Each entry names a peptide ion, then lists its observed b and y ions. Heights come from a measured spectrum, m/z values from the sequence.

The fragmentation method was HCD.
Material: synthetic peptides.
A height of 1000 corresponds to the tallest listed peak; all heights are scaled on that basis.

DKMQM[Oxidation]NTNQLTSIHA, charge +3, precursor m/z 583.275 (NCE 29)
- 227.114  536 = y2
- 244.129  290 = b2
- 340.198  73 = y3
- 382.657  50 = b6++
- 385.214  76 = y7++
- 427.230  315 = y4
- 433.181  132 = b7++
- 490.202  94 = b8++
- 528.278  1000 = y5
- 554.232  215 = b9++
- 641.362  527 = y6
- 650.264  124 = b5
- 769.420  176 = y7

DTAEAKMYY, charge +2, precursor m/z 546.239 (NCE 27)
- 182.081  1000 = y1
- 217.082  357 = b2
- 288.119  56 = b3
- 345.145  157 = y2
- 417.162  63 = b4
- 438.202  43 = y7++
- 488.199  58 = b5
- 604.280  133 = y4
- 616.294  50 = b6
- 675.317  398 = y5
- 747.334  298 = b7
- 804.360  364 = y6
- 875.397  531 = y7
- 910.398  268 = b8

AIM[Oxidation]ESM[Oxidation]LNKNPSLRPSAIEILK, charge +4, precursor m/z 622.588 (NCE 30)
- 147.113  221 = y1
- 185.128  283 = b2
- 187.144  18 = y3++
- 260.197  119 = y2
- 332.164  87 = b3
- 373.281  41 = y3
- 441.938  43 = y12+++
- 560.665  24 = y15+++
- 647.371  58 = y17+++
- 662.403  326 = y12++
- 676.382  192 = y18+++
- 719.396  442 = y19+++
- 743.385  31 = b20+++
- 768.408  1000 = y20+++
- 783.472  45 = y14++
- 840.494  59 = y15++
- 897.036  40 = y16++
- 901.450  30 = b16++

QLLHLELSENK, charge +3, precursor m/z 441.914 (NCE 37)
- 147.113  370 = y1
- 239.119  11 = y4++
- 242.150  33 = b2
- 261.156  1000 = y2
- 355.234  17 = b3
- 390.198  150 = y3
- 477.230  772 = y4
- 485.254  148 = y8++
- 492.293  21 = b4
- 590.314  260 = y5
- 605.377  12 = b5
- 719.357  192 = y6
- 734.420  12 = b6
- 832.441  175 = y7
- 969.500  15 = y8